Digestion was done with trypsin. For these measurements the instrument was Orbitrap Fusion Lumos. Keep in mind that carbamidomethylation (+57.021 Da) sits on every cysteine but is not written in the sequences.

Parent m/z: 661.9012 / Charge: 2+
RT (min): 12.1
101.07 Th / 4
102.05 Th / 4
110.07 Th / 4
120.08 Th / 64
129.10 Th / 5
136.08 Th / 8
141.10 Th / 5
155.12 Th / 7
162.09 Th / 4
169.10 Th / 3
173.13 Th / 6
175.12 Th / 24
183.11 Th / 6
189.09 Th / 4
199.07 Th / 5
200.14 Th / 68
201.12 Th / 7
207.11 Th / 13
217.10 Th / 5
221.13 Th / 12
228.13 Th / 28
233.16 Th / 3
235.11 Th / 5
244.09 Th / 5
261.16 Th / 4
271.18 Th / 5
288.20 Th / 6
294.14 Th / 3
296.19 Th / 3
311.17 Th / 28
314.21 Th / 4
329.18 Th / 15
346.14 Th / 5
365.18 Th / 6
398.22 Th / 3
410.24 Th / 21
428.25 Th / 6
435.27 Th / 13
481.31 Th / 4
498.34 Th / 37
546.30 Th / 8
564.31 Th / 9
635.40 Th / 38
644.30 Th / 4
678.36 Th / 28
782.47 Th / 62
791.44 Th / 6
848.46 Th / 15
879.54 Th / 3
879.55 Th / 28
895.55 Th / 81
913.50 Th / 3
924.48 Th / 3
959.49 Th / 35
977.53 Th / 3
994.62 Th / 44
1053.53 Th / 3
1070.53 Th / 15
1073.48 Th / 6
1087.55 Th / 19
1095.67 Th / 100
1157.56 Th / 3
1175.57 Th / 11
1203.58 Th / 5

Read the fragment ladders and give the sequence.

The precursor at m/z 661.9012 with charge 2+ has a neutral mass of 1321.788 Da.

y series, C-terminal residue first, counted from water plus a proton (19.018):
y1 175.12: +156.10 = R
y2 288.20: +113.08 = L/I
y4 498.34: +210.14 = a gap that could be L/I + P
y5 635.40: +137.06 = H
y6 782.47: +147.07 = F
y7 895.55: +113.08 = L/I
y8 994.62: +99.07 = V
y9 1095.67: +101.05 = T
From the final y ion to the whole peptide (MH+): 227.13 = a gap that could be A + R, or L/I + N, or Q + V

The b series is read from the N-terminus and starts from a proton (1.007):
b2 228.13: +227.12 = a gap that could be A + R, or L/I + N, or Q + V
b3 329.18: +101.05 = T
b4 428.25: +99.07 = V

Together the steps give [227.12]TVLFH[210.14]LR, with each open stretch written as its mass. Mass does not tell L from I, so L stands for either.

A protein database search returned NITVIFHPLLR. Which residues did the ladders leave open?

227.12 Da is NI, whose residues add up to 227.127.
210.14 Da is PL, whose residues add up to 210.137.
The peptide's calculated mass is 1321.787 Da.

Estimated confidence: 99%
Interpreted peaks:
110.07: imm H
120.08: imm F
173.13: int. TV-CO
175.12: y1
183.11: int. TV-H2O
200.14: a2
201.12: int. TV
228.13: b2
233.16: int. IF-CO
261.16: int. IF
271.18: y2-NH3
288.20: y2
296.19: int. ITV-H2O
311.17: b3-H2O
314.21: int. ITV
329.18: b3
398.22: int. IFH
410.24: b4-H2O
428.25: b4
481.31: y4-NH3
498.34: y4
635.40: y5
782.47: y6
895.55: y7
994.62: y8
1095.67: y9